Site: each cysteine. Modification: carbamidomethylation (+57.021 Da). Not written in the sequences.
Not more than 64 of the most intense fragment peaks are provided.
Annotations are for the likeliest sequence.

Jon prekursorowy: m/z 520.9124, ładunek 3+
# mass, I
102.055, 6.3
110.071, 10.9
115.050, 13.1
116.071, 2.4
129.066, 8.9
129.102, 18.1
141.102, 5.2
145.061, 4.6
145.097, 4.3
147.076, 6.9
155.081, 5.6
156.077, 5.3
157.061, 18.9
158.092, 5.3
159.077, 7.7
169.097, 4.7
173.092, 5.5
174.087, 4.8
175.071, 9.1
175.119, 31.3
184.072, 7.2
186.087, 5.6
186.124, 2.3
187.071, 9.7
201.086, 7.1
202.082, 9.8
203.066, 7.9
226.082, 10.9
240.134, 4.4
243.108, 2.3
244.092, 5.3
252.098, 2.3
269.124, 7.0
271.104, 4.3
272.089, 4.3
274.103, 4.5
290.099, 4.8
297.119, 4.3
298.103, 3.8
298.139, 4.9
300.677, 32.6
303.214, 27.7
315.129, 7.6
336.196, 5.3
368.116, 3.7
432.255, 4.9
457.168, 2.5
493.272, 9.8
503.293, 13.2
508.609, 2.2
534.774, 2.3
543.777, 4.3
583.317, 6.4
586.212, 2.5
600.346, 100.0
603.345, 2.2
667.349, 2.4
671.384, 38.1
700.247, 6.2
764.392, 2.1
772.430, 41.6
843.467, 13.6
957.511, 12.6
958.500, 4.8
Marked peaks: 102.055: imm E, 115.050: b2, 141.102: int(AP-28), 145.061: int(GS), 145.097: int(AT-28), 147.076: int(SS-28), 155.081: int(AT-18), 157.061: int(SS-18), 158.092: y1-17, 159.077: int(DA-28), 169.097: int(AP), 173.092: int(AT), 174.087: a3, 175.071: int(SS), 175.119: y1, 184.072: b3-18, 186.087: int(NA), 187.071: int(DA), 201.086: int(AE), 202.082: b3, 203.066: int(SD), 226.082: int(EN-18), 240.134: int(APA), 244.092: int(EN), 271.104: b4-18, 272.089: int(SSD-18), 274.103: int(SDA), 290.099: int(SSD), 297.119: int(AEN-18), 298.139: int(PAE), 300.677: y5^2, 303.214: y2, 315.129: int(AEN), 336.196: y6^2, 432.255: y3, 457.168: b6-18, 503.293: y4, 534.774: y10-18^2, 543.777: y10^2, 583.317: y5-17, 586.212: b7-18, 600.346: y5, 671.384: y6, 700.247: b8-18, 772.430: y7, 843.467: y8, 957.511: y9
Shortlist:
1. GGSSDAENATAPAEKR 0.99
Calculated monoisotopic mass: 1559.7176 Da
Precursor error: -1.4 ppm
Explained intensity: 86%
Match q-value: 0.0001
Order not fixed by the main ion series: S4-A6

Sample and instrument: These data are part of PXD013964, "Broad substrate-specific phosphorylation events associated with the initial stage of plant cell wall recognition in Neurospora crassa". This sample is of Neurospora crassa origin. The sample: strain: FGSC 2489; genotype: wild type; medium: Vogel's salts, pre-grown on 2% sucrose; treatment: glucomannodextrins; dose: 2 mM; time: 2 minute. Enzyme: trypsin. Data acquired on Q Exactive.